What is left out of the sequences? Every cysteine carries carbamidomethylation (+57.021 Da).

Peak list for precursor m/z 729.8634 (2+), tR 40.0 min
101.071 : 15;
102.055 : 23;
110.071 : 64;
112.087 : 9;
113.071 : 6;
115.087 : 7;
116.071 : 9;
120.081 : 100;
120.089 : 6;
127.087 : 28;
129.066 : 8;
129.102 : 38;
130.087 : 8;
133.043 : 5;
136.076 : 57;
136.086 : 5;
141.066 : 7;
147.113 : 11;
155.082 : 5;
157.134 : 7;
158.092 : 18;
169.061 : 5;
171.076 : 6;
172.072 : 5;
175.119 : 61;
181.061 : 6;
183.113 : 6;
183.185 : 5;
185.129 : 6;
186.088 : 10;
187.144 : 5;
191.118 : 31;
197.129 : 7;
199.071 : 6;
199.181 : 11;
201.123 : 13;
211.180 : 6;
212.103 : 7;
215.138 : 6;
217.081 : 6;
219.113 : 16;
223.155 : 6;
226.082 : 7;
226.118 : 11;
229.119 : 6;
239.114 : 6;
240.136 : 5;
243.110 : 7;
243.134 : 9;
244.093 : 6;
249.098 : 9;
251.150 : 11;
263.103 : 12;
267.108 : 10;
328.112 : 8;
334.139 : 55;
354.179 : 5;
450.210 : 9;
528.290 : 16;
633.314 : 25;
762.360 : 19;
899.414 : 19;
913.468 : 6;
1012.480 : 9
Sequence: AFDLLHEGQCLR
Assignment confidence: 99%
Molecular formula: C63H99N19O19S | Precursor mass error: +2.5 ppm | Bonds covered: 6 of 11 | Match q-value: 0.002 | Neutral mass: 1457.712 Da | Order not shown by the fragments: A1-F2, G8-L11
Fragment assignments: 101.07 [imm. Q], 102.06 [imm. E], 110.07 [imm. H], 112.09 [imm. R-NH3], 120.08 [imm. F], 133.04 [imm. C(cam)], 158.09 [y1-NH3], 175.12 [y1], 186.09 [int GQ], 191.12 [a2], 201.12 [int DL-CO], 219.11 [b2], 223.16 [int LH-CO], 229.12 [int DL], 239.11 [int HE-CO], 249.10 [int HE-H2O], 251.15 [int LH], 263.10 [int FD], 267.11 [int HE], 334.14 [b3], 450.21 [y7²⁺], 633.31 [y5], 762.36 [y6], 899.41 [y7]

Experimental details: The protease used was trypsin. Fragmentation mode: HCD.